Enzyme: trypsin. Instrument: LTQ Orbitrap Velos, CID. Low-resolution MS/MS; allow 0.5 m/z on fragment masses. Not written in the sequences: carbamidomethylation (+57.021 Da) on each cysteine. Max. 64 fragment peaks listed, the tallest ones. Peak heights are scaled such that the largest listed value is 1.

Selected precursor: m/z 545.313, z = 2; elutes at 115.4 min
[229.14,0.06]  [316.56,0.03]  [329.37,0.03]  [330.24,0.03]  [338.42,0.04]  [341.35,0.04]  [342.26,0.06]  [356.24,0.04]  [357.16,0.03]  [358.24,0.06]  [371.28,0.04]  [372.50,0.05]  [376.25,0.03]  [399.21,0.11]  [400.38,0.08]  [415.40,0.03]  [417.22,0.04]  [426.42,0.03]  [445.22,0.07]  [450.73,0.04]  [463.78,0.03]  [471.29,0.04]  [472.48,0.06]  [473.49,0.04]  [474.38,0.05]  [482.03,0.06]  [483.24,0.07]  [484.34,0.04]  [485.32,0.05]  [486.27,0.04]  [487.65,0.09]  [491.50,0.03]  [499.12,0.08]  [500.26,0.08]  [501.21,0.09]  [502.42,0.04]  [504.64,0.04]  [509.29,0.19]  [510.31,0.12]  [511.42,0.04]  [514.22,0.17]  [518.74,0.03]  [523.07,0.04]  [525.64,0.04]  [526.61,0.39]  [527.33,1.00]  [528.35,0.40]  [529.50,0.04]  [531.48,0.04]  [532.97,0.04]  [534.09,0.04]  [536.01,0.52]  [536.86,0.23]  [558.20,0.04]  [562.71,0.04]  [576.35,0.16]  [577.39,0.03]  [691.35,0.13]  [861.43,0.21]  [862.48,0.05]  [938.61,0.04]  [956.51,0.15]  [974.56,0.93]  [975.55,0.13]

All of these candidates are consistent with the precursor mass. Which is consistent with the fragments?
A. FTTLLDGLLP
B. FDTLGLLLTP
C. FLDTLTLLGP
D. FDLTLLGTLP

Select A (FTTLLDGLLP).

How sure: confident, 99%
Fragment assignments: 229.14 (y2); 342.26 (y3); 399.21 (y4); 445.22 (b4-H2O); 514.22 (y5); 536.01 (precursor-H2O²⁺); 576.35 (b5); 577.39 (b5 M+1); 691.35 (b6); 861.43 (b8); 862.48 (b8 M+1); 956.51 (b9-H2O); 974.56 (b9); 975.55 (b9 M+1)